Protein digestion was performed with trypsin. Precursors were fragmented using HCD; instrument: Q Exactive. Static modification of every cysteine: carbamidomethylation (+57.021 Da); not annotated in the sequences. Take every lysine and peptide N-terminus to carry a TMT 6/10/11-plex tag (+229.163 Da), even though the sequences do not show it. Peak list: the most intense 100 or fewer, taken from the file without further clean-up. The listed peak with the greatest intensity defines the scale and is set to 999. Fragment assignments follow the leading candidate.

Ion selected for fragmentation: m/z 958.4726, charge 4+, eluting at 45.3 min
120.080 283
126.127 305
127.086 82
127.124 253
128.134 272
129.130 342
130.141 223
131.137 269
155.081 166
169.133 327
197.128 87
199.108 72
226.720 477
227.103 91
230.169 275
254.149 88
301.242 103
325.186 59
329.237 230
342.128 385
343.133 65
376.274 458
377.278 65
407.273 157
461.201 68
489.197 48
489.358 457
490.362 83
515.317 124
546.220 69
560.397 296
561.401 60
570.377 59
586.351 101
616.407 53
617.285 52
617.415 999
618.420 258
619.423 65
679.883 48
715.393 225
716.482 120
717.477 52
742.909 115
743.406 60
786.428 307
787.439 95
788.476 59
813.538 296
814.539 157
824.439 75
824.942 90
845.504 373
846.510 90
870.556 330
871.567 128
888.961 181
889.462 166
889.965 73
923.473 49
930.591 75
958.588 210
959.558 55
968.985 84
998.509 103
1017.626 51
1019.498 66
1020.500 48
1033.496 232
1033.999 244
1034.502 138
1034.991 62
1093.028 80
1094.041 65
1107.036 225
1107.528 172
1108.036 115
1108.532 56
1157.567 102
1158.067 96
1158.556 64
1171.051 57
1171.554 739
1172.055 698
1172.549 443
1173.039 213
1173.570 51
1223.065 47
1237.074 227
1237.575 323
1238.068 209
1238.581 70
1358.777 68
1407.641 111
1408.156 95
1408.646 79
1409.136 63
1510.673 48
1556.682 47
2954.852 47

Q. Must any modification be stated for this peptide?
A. None to report.

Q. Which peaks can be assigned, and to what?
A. immonium F (120.080) | reporter (126.127) | internal-GP-CO (127.086) | reporter (127.124) | reporter (128.134) | reporter (129.130) | reporter (130.141) | reporter (131.137) | internal-GP (155.081) | internal-PV-CO (169.133) | internal-PV (197.128) | internal-PE-CO (199.108) | internal-PE (227.103) | cleaved tag (230.169) | internal-GPV (254.149) | a1 (301.242) | internal-PVGA (325.186) | b1 (329.237) | internal-PDE (342.128) | internal-PDE iso1 (343.133) | y1 (376.274) | y1 iso1 (377.278) | y6²⁺ (407.273) | internal-PEDF (489.197) | y2 (489.358) | y2 iso1 (490.362) | b2 (515.317) | internal-PEDFG (546.220) | y3 (560.397) | y3 iso1 (561.401) | b3 (586.351) | y4 (617.415) | y4 iso1 (618.420) | y4 iso2 (619.423) | y11²⁺ (679.883) | b4 (715.393) | y5 (716.482) | y5 iso1 (717.477) | b9²⁺ (742.909) | b9²⁺ iso1 (743.406) | b5 (786.428) | b5 iso1 (787.439) | y6 (813.538) | y6 iso1 (814.539) | b10²⁺ (824.439) | b10²⁺ iso1 (824.942) | y7 (870.556) | y7 iso1 (871.567) | b11²⁺ (888.961) | b11²⁺ iso1 (889.462) | b11²⁺ iso2 (889.965) | b12²⁺ (968.985) | b7 (998.509) | y8 (1017.626) | b13²⁺ (1033.496) | b13²⁺ iso1 (1033.999) | b13²⁺ iso2 (1034.502) | b13²⁺ iso3 (1034.991) | b14²⁺ (1107.036) | b14²⁺ iso1 (1107.528) | b14²⁺ iso2 (1108.036) | b14²⁺ iso3 (1108.532) | b15²⁺ (1171.554) | b15²⁺ iso1 (1172.055) | b15²⁺ iso2 (1172.549) | b15²⁺ iso3 (1173.039) | b16²⁺ (1237.074) | b16²⁺ iso1 (1237.575) | b16²⁺ iso2 (1238.068) | b16²⁺ iso3 (1238.581) | b19²⁺ (1407.641) | b19²⁺ iso1 (1408.156) | b19²⁺ iso2 (1408.646) | b19²⁺ iso3 (1409.136)

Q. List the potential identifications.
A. VWAEAPDEKYECEFEMPEDFGPVGAIK
Chance of being right: 0.99

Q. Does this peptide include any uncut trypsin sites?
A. Yes, 1; the enzyme did not cut after K9.

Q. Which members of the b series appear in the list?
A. b1, b2, b3, b4, b5, b7, b9, b10, b11, b12, b13, b14, b15, b16 and b19.

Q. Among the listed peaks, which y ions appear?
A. y1, y2, y3, y4, y5, y6, y7, y8 and y11.

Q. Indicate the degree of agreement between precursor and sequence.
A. The computed m/z is 958.4780; the error is therefore -5.6 ppm.